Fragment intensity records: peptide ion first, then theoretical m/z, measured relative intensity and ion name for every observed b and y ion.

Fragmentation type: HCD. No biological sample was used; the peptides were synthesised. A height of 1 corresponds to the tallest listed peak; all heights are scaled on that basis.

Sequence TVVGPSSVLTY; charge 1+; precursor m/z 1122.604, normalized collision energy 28
201.123 <0.117> "b2",
283.129 <0.089> "y2",
300.192 <0.146> "b3",
357.213 <0.138> "b4",
396.213 <0.075> "y3",
454.266 <0.034> "b5",
541.298 <0.668> "b6",
582.313 <0.169> "y5",
628.330 <0.414> "b7",
727.398 <0.730> "b8",
766.398 <0.609> "y7",
823.420 <1.000> "y8",
840.483 <0.464> "b9",
922.488 <0.550> "y9",
941.530 <0.321> "b10"

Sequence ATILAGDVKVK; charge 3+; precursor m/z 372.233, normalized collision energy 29
147.113 <0.072> "y1",
173.092 <0.218> "b2",
237.176 <0.099> "y4++",
246.181 <0.076> "y2",
286.176 <0.023> "b3",
294.689 <0.022> "y5++",
323.200 <0.093> "y6++",
358.719 <0.216> "y7++",
374.276 <0.147> "y3",
399.260 <0.014> "b4",
415.261 <0.206> "y8++",
471.803 <0.028> "y9++",
473.345 <0.189> "y4",
588.372 <0.079> "y5",
645.393 <0.591> "y6",
716.430 <1.000> "y7",
829.514 <0.317> "y8"

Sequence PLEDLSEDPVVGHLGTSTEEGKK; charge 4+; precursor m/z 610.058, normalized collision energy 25
147.113 <0.085> "y1",
211.144 <0.126> "b2",
340.187 <0.077> "b3",
455.214 <0.175> "b4",
468.735 <0.036> "y9++",
481.260 <0.062> "y14+++",
513.611 <1.000> "y15+++",
551.953 <0.169> "y16+++",
568.298 <0.293> "b5",
593.807 <0.056> "y11++",
622.318 <0.228> "y12++",
655.330 <0.149> "b6",
671.852 <0.551> "y13++",
721.386 <0.459> "y14++",
751.380 <0.239> "b14++",
769.912 <0.855> "y15++",
784.372 <0.126> "b7",
827.426 <0.292> "y16++",
830.415 <0.103> "b16++",
899.399 <0.384> "b8",
936.463 <0.068> "y9",
1049.519 <0.056> "y20++"

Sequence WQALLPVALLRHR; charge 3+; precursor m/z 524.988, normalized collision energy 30
175.119 <0.076> "y1",
312.178 <0.013> "y2",
315.145 <0.102> "b2",
386.182 <0.035> "b3",
481.306 <0.216> "y8++",
537.848 <0.125> "y9++",
594.390 <0.189> "y10++",
629.909 <1.000> "y11++",
693.938 <0.264> "y12++",
694.447 <0.195> "y5",
765.484 <0.006> "y6",
961.605 <0.031> "y8"

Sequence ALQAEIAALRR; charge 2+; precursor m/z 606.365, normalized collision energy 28
175.119 <1.000> "y1",
185.128 <0.237> "b2",
313.187 <0.420> "b3",
350.235 <0.484> "y6++",
384.224 <0.270> "b4",
414.756 <0.082> "y7++",
450.275 <0.096> "y8++",
513.267 <0.419> "b5",
514.304 <0.735> "y9++",
515.341 <0.117> "y4",
570.846 <0.096> "y10++",
586.378 <0.441> "y5",
699.462 <0.371> "y6",
768.425 <0.094> "b8",
828.505 <0.127> "y7",
899.542 <0.321> "y8",
1037.610 <0.814> "b10"